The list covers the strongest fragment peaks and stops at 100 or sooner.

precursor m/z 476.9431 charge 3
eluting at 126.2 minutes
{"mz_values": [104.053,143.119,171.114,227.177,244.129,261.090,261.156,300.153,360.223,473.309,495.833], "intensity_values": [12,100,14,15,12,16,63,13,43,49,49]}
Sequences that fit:
#1 GIMEIADIILVNK 0.90
Mods: none
Elemental formula: C64H113N15O19S
Cleavages seen: 4 of 12
Protein's organism: Paracoccus denitrificans
Interpreted peaks: 143.119 a_2 | 261.156 y_2 | 473.309 y_4 | 360.223 y_3 | 261.090 ME internal | 227.177 II internal | 171.114 b_2 | 300.153 IAD internal | 104.053 imm. M | 244.129 y_2-NH3

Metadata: Material from Paracoccus denitrificans PD1222 was analysed. Digestion was done with trypsin. Note that the instrument was Q Exactive.